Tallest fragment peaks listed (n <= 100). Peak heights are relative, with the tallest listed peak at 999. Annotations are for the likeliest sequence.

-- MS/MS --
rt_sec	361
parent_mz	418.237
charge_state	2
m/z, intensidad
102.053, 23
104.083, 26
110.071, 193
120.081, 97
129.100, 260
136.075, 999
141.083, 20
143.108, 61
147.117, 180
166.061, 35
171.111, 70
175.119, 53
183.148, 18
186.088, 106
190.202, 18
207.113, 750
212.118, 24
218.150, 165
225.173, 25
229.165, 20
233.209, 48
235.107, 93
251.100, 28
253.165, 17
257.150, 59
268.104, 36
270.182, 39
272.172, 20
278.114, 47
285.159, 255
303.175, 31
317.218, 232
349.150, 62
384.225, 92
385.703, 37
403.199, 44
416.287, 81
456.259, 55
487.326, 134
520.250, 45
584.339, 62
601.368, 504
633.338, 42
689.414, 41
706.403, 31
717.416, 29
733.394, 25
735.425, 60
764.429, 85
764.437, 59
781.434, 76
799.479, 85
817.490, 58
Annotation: {"y2 +AK": 218.150, "y3 +V": 317.218, "y4 +V": 416.287, "y5 +A": 487.326, "y6 +N": 601.368, "y7 +Y": 764.429, "b2 +AY": 235.107, "b3 +N": 349.150, "y6-NH3": 584.339, "a2": 207.113, "internal-NA": 186.088, "internal-AVV": 270.182, "internal-YN": 278.114, "internal-NAVV": 384.225, "Y immonium": 136.075}
Sequence: AYNAVVAK - 99%
PTMs: none
Calculated monoisotopic mass: 834.4600 Da
Intensity explained: 60%
Backbone bonds with an ion: 6 of 7
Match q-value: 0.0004
Precursor neutral mass: 834.459 Da

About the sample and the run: The digest was prepared with trypsin.